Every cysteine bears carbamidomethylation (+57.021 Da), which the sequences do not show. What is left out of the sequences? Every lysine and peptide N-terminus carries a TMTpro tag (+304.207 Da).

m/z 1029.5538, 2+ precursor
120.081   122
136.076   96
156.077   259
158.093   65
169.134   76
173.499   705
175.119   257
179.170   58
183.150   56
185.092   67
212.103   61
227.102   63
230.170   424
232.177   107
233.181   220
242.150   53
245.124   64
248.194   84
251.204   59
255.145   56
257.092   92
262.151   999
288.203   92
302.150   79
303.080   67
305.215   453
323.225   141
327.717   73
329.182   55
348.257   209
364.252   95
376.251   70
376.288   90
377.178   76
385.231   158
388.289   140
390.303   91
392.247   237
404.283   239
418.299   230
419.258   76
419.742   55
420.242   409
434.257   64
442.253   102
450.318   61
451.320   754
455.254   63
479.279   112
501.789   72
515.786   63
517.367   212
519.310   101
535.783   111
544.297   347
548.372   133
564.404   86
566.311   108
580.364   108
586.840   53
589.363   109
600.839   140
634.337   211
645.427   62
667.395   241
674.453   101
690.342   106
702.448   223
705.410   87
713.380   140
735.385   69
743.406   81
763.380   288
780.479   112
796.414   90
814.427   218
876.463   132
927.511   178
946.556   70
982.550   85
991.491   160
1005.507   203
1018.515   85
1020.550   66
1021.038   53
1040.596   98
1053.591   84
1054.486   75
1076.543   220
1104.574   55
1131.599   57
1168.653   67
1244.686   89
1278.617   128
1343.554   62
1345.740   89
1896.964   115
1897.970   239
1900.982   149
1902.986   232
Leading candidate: SSSFTLLQSLAIEDSR, secure
PTMs: only the fixed ones
Elemental formula: C83[13C]7H149N21[15N]2O31
Calculated monoisotopic mass: 2057.0965 Da
Bond coverage: 12 of 15
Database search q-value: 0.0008
Organism: Rattus norvegicus
Observed mass: 2057.093 Da
Peak assignments: 262.151 y2, 305.215 tag ion, 175.119 y1, 392.247 b1, 814.427 b5, 927.511 b6, 713.380 b4, 120.081 Imm-F, 479.279 b2, 566.311 b3, 690.342 y6, 1040.596 b7, 364.252 a1, 796.414 b5-H2O, 1345.740 y12, 1244.686 y11, 1018.515 y9, 377.178 y3, 1168.653 b8, 1020.550 p-H2O++, 158.093 y1-NH3, 245.124 y2-NH3, 1131.599 y10, 329.182 int(LQS), 1021.038 p-NH3++
Further peaks fit a co-eluting peptide: GIEEEEILPGFILCEPNNLCHSGR (3+, m/z 1029.85): 991.491 b6, 1054.486 y9, 1104.574 b7, 1343.554 y11

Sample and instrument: Organism of origin: Rattus norvegicus. The peptides result from digestion with trypsin. Fragmentation was carried out by HCD, with Orbitrap Fusion as the instrument.